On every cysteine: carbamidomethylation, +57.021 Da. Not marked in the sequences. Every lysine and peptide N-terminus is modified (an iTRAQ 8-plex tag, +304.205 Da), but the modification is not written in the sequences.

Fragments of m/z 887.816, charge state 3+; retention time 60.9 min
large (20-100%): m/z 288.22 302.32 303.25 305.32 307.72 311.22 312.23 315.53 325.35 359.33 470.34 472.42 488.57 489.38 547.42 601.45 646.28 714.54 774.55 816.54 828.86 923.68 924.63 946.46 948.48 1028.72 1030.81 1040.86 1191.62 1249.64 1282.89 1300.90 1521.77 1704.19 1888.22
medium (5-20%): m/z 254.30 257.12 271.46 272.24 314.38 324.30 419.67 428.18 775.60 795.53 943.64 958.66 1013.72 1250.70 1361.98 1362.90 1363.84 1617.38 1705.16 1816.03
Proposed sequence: LEQVSSDEGIGTLAENLLEALR (prob. 99%)
Modified residues: only the fixed ones; Calculated monoisotopic mass: 2660.4175 Da; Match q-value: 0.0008; Measured neutral mass: 2660.426 Da; Order taken from the database: L1-E2, Q3-V4, D7-G9, G11-L13, A14-E15, L21-R22
Annotated peaks: y2 288.22; y3 359.33; y4 488.57; b2 547.42; y5 601.45; y6 714.54; b4 774.55; b4 iso1 775.60; y7 828.86; b6 948.48; y9 1028.72; b9 1249.64; b9 iso1 1250.70; b10 1362.90; b10 iso1 1363.84; b15-H2O 1816.03; y18 1888.22

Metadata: Sample origin: Rattus rattus. The sample: material: INS-1E insulinoma cells; strain: INS-1E. Digested with trypsin. For these measurements the instrument was LTQ Orbitrap Velos and fragmentation was done by CID. Fragment m/z values are accurate only to about 0.5.